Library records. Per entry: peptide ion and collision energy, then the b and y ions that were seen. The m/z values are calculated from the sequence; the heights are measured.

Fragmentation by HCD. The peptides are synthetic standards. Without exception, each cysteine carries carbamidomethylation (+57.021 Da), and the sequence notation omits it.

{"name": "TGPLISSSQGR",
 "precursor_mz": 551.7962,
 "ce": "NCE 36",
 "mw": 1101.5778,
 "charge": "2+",
 "x": [159.076, 175.119, 232.140, 256.129, 360.199, 367.693, 369.213, 424.235, 447.231, 472.762, 482.297, 501.272, 534.263, 621.295, 734.379, 847.463, 944.516, 1001.537],
 "intensity": [2, 3, 2, 22, 2, 1, 11, 1, 5, 5, 2, 1, 15, 100, 63, 19, 4, 1],
 "label": ["b2", "y1", "y2", "b3", "y3", "y7^2", "b4", "y8^2", "y4", "y9^2", "b5", "y10^2", "y5", "y6", "y7", "y8", "y9", "y10"]}

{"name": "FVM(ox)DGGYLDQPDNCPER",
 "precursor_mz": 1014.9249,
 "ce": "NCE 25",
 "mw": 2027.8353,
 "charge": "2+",
 "x": [175.119, 247.144, 304.162, 394.180, 401.214, 509.206, 561.245, 566.228, 623.249, 675.288, 786.313, 790.315, 818.339, 887.368, 891.857, 899.397, 941.391, 1014.424, 1015.426, 1130.453, 1142.482, 1243.537, 1354.562, 1406.600, 1463.622, 1468.605, 1520.643, 1628.636, 1635.670, 1782.706, 1854.731],
 "intensity": [7, 6, 1, 15, 23, 8, 10, 5, 7, 11, 16, 4, 1, 100, 26, 12, 4, 13, 77, 42, 21, 35, 1, 11, 11, 2, 12, 4, 17, 3, 1],
 "label": ["y1", "b2", "y2", "b3", "y3", "b4", "y4", "b5", "b6", "y5", "b7", "y6", "y14^2", "y7", "y15^2", "b8", "y16^2", "b9", "y8", "y9", "b10", "y10", "b12", "y11", "y12", "b13", "y13", "b14", "y14", "y15", "b16"]}

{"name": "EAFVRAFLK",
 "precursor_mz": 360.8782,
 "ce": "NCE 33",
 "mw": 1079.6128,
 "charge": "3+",
 "x": [147.113, 201.087, 204.136, 260.197, 317.705, 367.240, 407.265, 440.774, 476.292, 478.302, 634.404, 733.472],
 "intensity": [100, 2, 8, 23, 35, 67, 6, 43, 9, 9, 15, 15],
 "label": ["y1", "b2", "y3^2", "y2", "y5^2", "y6^2", "y3", "y7^2", "y8^2", "y4", "y5", "y6"]}

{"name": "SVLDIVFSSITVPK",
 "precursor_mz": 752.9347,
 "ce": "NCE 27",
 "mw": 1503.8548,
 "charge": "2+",
 "x": [147.113, 187.108, 244.166, 300.192, 343.234, 415.219, 444.282, 528.303, 557.366, 627.371, 644.398, 731.430, 774.440, 861.472, 878.498, 977.567, 1090.651, 1205.678, 1318.762],
 "intensity": [9, 54, 95, 15, 14, 55, 13, 25, 2, 10, 14, 39, 4, 3, 90, 100, 24, 39, 24],
 "label": ["y1", "b2", "y2", "b3", "y3", "b4", "y4", "b5", "y5", "b6", "y6", "y7", "b7", "b8", "y8", "y9", "y10", "y11", "y12"]}

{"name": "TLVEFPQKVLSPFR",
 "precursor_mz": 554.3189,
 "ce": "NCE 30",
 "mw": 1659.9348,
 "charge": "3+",
 "x": [175.119, 210.124, 215.139, 253.640, 314.207, 322.187, 419.240, 423.763, 443.250, 472.266, 487.793, 506.272, 536.319, 590.318, 609.853, 619.356, 674.375, 718.425, 723.909, 780.451, 815.430, 846.520, 943.525, 974.578, 1042.593, 1071.631, 1218.699, 1347.742],
 "intensity": [4, 1, 45, 1, 4, 1, 8, 2, 2, 1, 2, 20, 59, 1, 47, 22, 20, 17, 100, 6, 1, 11, 1, 4, 1, 16, 2, 1],
 "label": ["y1", "y3^2", "b2", "y4^2", "b3", "y2", "y3", "y7^2", "b4", "b8^2", "y8^2", "y4", "y9^2", "b5", "y10^2", "y5", "y11^2", "y6", "y12^2", "y13^2", "b7", "y7", "b8", "y8", "b9", "y9", "y10", "y11"]}

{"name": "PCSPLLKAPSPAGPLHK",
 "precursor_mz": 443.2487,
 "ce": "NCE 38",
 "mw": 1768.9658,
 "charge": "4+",
 "x": [147.113, 247.658, 258.091, 276.169, 284.172, 345.123, 360.214, 397.256, 398.723, 434.241, 442.175, 452.256, 482.768, 494.309, 526.284, 551.330, 555.260, 622.367, 668.344, 719.420, 796.439, 806.452, 867.476, 903.505, 974.542],
 "intensity": [41, 15, 69, 13, 94, 73, 24, 19, 3, 55, 16, 4, 6, 34, 52, 100, 41, 66, 52, 34, 10, 7, 10, 9, 4],
 "label": ["y1", "y4^2", "b2", "y5^2", "y2", "b3", "y7^2", "y3", "b7^2", "b8^2", "b4", "y9^2", "b9^2", "y4", "b10^2", "y5", "b5", "y6", "b6", "y7", "b7", "y8", "b8", "y9", "y10"]}

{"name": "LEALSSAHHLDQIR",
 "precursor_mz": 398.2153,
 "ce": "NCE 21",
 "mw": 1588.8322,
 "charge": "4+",
 "x": [175.119, 243.134, 288.203, 314.171, 322.690, 330.514, 359.525, 388.535, 391.219, 392.200, 416.262, 426.230, 427.255, 449.909, 459.749, 473.741, 492.923, 495.267, 531.289, 538.783, 582.299, 587.796, 638.841, 644.373, 674.360, 708.367, 781.432],
 "intensity": [3, 20, 2, 5, 2, 1, 3, 9, 5, 3, 6, 9, 2, 31, 13, 1, 8, 11, 5, 24, 100, 2, 18, 4, 2, 1, 4],
 "label": ["y1", "b2", "y2", "b3", "y5^2", "y8^3", "y9^3", "y10^3", "y6^2", "b11^3", "y3", "y11^3", "b4", "y12^3", "y7^2", "b9^2", "y13^3", "y8^2", "y4", "y9^2", "y10^2", "b11^2", "y11^2", "y5", "y12^2", "b13^2", "y6"]}

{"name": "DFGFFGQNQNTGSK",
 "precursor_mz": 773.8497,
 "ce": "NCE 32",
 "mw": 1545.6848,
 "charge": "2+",
 "x": [147.113, 234.145, 263.103, 291.166, 320.124, 392.214, 467.193, 506.257, 540.757, 634.315, 748.358, 876.417, 933.438, 1080.507, 1227.575, 1284.597],
 "intensity": [19, 10, 41, 15, 68, 17, 7, 20, 11, 12, 32, 16, 100, 78, 8, 16],
 "label": ["y1", "y2", "b2", "y3", "b3", "y4", "b4", "y5", "y10^2", "y6", "y7", "y8", "y9", "y10", "y11", "y12"]}